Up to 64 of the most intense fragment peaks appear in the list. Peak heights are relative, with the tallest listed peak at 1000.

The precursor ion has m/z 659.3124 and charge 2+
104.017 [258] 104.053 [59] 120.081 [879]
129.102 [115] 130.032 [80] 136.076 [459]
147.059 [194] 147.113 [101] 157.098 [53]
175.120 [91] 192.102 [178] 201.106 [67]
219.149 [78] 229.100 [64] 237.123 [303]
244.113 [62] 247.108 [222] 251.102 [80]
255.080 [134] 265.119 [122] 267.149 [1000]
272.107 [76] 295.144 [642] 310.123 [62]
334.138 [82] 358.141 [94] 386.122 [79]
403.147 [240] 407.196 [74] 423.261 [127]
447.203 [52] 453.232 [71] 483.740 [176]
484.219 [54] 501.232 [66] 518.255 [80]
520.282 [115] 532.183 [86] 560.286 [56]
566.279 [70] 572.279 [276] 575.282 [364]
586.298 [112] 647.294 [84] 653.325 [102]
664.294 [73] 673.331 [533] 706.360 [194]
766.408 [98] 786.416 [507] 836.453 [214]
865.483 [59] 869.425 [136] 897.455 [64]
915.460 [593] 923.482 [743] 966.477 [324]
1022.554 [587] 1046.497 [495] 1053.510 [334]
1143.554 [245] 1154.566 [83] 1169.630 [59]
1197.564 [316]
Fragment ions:
- imm. M, 104.053
- y1-H2O, 129.102
- imm. Y, 136.076
- y1, 147.113
- a2, 237.123
- b2-H2O, 247.108
- b2, 265.119
- b3-H2O, 334.138
- y3, 407.196
- internal PYW, 447.203
- y7++, 483.740
- y8-H2O++, 518.255
- y4, 520.282
- internal PYWL, 560.286
- y5, 706.360
- y6, 869.425
- y7, 966.477
- y8, 1053.510
- y9, 1154.566
Sequence: YTSPYWLMEK
Confidence: 0.99
Chemical formula: C63H88N12O17S
Calculated monoisotopic mass: 1316.6111 Da
Backbone bonds with an ion: 8 of 9
Organism: Cellulophaga lytica
Precursor neutral mass: 1316.610 Da
Residues whose order the peaks leave open: M8-E9
Likely also present: FFVSGENLYLK (2+, m/z 658.85): b2 295.144, y3 423.261, y7 836.453, y8 923.482, y9 1022.554, y10 1169.630

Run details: Organisms in this study: Cellulophaga lytica and Pseudosulfitobacter pseudonitzschiae. Conditions of this sample: material: cells from agar colonies; medium: RMAR agar (1.2% agar). Enzyme: trypsin. MS instrument: Orbitrap Exploris 480 | fragmentation: HCD.